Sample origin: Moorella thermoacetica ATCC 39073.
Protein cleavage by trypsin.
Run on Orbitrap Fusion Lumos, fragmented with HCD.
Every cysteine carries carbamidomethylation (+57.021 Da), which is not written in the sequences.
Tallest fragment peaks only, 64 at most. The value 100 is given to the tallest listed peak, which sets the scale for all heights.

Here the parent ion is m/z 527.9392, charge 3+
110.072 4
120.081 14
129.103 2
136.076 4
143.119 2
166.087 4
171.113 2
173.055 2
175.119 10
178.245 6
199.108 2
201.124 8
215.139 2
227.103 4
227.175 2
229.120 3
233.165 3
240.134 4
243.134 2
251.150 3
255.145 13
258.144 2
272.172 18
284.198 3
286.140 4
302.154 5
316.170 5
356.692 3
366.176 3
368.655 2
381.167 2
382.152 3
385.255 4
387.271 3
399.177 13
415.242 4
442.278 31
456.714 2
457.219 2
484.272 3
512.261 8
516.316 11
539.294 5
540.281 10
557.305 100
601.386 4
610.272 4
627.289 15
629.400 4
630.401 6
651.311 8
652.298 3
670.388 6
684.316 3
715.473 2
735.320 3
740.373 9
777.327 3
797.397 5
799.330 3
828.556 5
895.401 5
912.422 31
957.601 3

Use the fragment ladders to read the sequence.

The precursor ion at m/z 527.9392 carries charge 3+, so its neutral mass is 1580.796 Da.

Take water plus a proton (19.018) as the start and read the y series from the C-terminus:
y1 175.119: +156.101 = R
y2 272.172: +97.053 = P
y3 385.255: +113.083 = L/I
y4 442.278: +57.023 = G
y5 557.305: +115.027 = D
y6 670.388: +113.083 = L/I
Between the last y ion and the whole peptide (MH+): 911.42 = an unresolved gap

b series from the N-terminal end, starting value H+ (1.007):
b? 399.177: +398.170 = an unresolved gap
b? 512.261: +113.084 = L/I
b? 627.289: +115.028 = D
b? 740.373: +113.084 = L/I
b? 797.397: +57.024 = G
b? 912.422: +115.025 = D

Reading, N- to C-terminus: <398.170>LDLGDLDGLPR (unresolved stretches are given as masses). Mass does not tell L from I, so L stands for either.

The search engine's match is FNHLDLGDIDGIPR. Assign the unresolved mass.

Gap 398.170 -> FNH (398.170)
Its calculated mass is 1580.795 Da, and the precursor gives 1580.796.

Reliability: 0.99
Annotated peaks: imm. H 110.072, imm. F 120.081, internal LG-CO 143.119, internal LG 171.113, internal GD 173.055, y1 175.119, internal LD-CO 201.124, internal LD 229.120, internal HL 251.150, y2-NH3 255.145, y2 272.172, internal DLG 286.140, internal HLD 366.176, b3-H2O 381.167, b3-NH3 382.152, y3 385.255, b3 399.177, y4 442.278, b8²⁺ 456.714, b8²⁺ 13C 457.219, b4 512.261, y5-H2O 539.294, y5-NH3 540.281, y5 557.305, b5 627.289, y6 670.388, b6 740.373, b7 797.397, b8-NH3 895.401, b8 912.422